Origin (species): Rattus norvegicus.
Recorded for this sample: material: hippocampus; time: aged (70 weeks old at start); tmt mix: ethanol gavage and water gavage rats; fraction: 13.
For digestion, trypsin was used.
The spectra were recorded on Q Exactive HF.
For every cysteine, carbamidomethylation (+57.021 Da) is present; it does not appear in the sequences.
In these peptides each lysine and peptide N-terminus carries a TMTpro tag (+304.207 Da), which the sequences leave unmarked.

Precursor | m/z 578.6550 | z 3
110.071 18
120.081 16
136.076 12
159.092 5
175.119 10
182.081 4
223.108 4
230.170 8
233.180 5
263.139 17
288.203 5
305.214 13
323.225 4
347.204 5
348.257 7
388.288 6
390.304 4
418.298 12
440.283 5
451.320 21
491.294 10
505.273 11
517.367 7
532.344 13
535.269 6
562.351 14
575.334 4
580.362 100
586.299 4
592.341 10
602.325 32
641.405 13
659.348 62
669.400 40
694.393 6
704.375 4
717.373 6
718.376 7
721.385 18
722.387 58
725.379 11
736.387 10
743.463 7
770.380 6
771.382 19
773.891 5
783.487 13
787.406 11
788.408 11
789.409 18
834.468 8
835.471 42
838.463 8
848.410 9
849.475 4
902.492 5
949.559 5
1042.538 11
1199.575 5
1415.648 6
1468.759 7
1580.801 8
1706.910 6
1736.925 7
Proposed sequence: WTELLQGPSAATR
Confidence: 0.99
Calculated monoisotopic mass: 1732.9433 Da
Cleavages seen: 10 of 12
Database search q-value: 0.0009
Measured neutral mass: 1732.943 Da
Fragment annotation:
imm W: 159.09
y_1: 175.12
whole tag: 305.21
y_3: 347.20
b_1: 491.29
y_5: 505.27
b_2: 592.34
y_6: 602.33
y_7: 659.35
b_3: 721.39
y_8-NH3: 770.38
y_8: 787.41
b_4: 834.47